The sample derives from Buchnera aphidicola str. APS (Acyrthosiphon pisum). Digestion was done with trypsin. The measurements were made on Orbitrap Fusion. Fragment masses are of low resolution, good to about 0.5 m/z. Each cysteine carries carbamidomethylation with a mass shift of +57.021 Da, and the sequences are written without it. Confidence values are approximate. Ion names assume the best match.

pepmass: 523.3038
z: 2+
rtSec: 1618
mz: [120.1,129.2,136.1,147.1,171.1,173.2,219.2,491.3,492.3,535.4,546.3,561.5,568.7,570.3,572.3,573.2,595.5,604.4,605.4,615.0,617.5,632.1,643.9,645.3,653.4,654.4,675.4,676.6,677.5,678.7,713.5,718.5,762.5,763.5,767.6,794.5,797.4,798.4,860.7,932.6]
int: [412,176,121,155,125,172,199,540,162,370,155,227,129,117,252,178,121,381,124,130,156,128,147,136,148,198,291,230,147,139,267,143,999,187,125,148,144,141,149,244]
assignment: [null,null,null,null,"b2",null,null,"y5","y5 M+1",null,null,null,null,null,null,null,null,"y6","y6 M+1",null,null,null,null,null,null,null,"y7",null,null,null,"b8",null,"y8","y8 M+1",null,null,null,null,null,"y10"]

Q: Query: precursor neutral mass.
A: First m/z − 1.00728, then × 2: 1044.593 Da.

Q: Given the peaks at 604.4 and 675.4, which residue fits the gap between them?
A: The gap equals 71.0 and corresponds to alanine (A), which has a residue mass of 71.0.

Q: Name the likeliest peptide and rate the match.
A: LGISALGTTGR
Reliability: near certain

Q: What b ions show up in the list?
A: b2 and b8.

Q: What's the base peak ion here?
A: Ion y8 is the peak at m/z 762.5: the last 8 residues (SALGTTGR), charge 1+.

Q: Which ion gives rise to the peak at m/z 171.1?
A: m/z 171.1 represents b2, namely the first 2 residues (LG), charge 1+.

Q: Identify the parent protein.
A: Adenylosuccinate synthetase (purA, P57629), residues 122 to 132.